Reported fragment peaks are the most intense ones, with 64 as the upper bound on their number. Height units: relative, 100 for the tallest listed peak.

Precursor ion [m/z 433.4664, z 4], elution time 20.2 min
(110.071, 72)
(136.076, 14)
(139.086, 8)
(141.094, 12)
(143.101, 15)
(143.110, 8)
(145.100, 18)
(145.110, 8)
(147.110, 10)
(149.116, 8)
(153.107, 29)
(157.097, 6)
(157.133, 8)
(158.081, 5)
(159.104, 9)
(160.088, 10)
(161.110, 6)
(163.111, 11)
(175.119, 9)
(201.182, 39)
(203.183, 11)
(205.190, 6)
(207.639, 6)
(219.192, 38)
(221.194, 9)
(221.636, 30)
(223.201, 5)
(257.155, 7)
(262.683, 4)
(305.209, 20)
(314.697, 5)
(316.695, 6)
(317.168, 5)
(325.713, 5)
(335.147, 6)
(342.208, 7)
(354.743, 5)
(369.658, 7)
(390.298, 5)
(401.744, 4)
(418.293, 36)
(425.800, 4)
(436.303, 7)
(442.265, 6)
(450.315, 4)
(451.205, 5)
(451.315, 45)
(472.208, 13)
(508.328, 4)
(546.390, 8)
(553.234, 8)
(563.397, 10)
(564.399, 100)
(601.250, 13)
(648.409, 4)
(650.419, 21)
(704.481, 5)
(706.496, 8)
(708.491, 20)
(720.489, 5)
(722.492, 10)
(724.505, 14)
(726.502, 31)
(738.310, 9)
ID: [iTRAQ8plex]-HAIGFYHEHC[Carbamidomethyl]R (99%)
Mods: an iTRAQ 8-plex tag on the N-terminus and carbamidomethylation on C10
Calculated mass: 1729.8414 Da
Precursor error: -2.8 ppm
Matched intensity: 23%
Bond coverage: 9 of 10
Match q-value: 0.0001
Specificity: one end was not made by the enzyme
Stretches of unproven order: F5-Y6
Marked peaks: {"110.071": "immonium H", "221.636": "b1^2+", "136.076": "immonium Y", "472.208": "y3", "601.250": "y4", "175.119": "y1", "738.310": "y5", "553.234": "y8^2+", "342.208": "b4^2+", "369.658": "y5^2+", "257.155": "b2^2+", "442.265": "b1", "335.147": "y2"}

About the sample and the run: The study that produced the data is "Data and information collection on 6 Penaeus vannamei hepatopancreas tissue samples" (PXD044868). The sample originates from Penaeus vannamei. The sample: material: hepatopancreas; treatment: white spot syndrome virus infection; time: 12 h post infection. The digesting enzyme was trypsin. The measurements were made on Q Exactive HF.